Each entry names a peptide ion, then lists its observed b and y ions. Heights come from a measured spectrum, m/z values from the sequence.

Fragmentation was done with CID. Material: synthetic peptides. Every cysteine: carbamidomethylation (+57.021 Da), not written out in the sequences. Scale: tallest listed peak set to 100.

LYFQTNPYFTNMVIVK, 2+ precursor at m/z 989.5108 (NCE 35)
359.265	4	y3
458.334	6	y4
476.270	4	y8²⁺
552.282	3	b4
589.374	2	y5
606.328	1	y10²⁺
653.329	6	b5
663.350	1	y11²⁺
703.417	5	y6
767.372	21	b6
777.903	4	y13²⁺
804.465	12	y7
851.437	13	y14²⁺
864.425	2	b7
932.969	2	y15²⁺
951.533	12	y8
1027.488	3	b8
1114.597	6	y9
1174.557	3	b9
1211.649	100	y10
1275.604	2	b10
1325.692	24	y11
1426.740	17	y12
1520.688	4	b12
1554.798	5	y13
1619.756	6	b13
1701.867	2	y14
1732.840	3	b14
1831.909	3	b15

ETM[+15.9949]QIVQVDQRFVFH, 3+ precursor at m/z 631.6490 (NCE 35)
303.145	6	y2
353.195	1	y5²⁺
378.133	2	b3
402.214	2	y3
417.224	21	y6²⁺
474.738	41	y7²⁺
506.192	1	b4
524.272	27	y8²⁺
549.282	10	y4
588.301	100	y9²⁺
637.836	61	y10²⁺
672.832	2	b11²⁺
694.378	62	y11²⁺
705.383	1	y5
718.344	1	b6
746.367	2	b12²⁺
758.407	66	y12²⁺
795.901	2	b13²⁺
831.925	16	y13²⁺
833.442	9	y6
846.403	1	b7
869.435	3	b14²⁺
945.471	1	b8
948.469	3	y7
1047.537	5	y8
1060.498	1	b9

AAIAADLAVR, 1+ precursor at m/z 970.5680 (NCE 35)
327.203	2	b4
345.224	2	y3
398.240	2	b5
458.309	100	y4
513.267	12	b6
573.336	6	y5
626.351	11	b7
644.373	2	y6
697.388	14	b8
715.410	4	y7
796.456	5	b9
828.494	5	y8
899.531	2	y9